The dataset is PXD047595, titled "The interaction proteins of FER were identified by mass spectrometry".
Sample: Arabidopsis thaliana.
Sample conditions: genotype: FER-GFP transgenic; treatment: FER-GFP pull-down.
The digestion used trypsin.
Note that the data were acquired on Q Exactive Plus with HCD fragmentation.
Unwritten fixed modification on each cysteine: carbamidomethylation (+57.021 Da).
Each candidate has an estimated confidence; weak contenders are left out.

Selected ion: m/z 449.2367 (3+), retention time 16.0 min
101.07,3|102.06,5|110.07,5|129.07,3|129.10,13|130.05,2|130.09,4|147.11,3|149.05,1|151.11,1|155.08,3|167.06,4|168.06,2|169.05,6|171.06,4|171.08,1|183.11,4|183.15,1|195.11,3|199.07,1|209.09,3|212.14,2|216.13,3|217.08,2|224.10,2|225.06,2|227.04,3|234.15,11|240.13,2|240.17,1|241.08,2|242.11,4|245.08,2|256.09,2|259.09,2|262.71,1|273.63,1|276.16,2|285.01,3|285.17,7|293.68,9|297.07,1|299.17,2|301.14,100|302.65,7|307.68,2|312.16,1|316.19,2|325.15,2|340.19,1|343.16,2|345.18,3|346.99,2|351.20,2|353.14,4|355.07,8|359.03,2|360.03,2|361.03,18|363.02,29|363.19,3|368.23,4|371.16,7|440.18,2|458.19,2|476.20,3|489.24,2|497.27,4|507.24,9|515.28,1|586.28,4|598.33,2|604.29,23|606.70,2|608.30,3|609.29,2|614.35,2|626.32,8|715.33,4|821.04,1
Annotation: 147.11 y1 +K; 234.15 y2 +S; 363.19 y3 +E; 507.24 y5 +GS; 604.29 y6 +P; 302.65 y6++; 129.10 b2++ +KK; 515.28 b4 +EE; 614.35 b5 +V; 307.68 b5++; 130.09 y1-NH3; 216.13 y2-H2O; 345.18 y3-H2O; 489.24 y5-H2O; 586.28 y6-H2O; 715.33 y7-NH3; 240.17 b2-NH3; 368.23 b3-H2O; 497.27 b4-H2O; 299.17 b5-NH3++; 224.10 int PGS-H2O; 242.11 int PGS; 371.16 int PGSE; 458.19 int PGSES; 101.07 imm. Q; 102.06 imm. E
First choice: KKEEVQPGSESK
Probability correct: 99%
Close rivals: none found
Intensity explained: 31%
Bond coverage: 8 of 11
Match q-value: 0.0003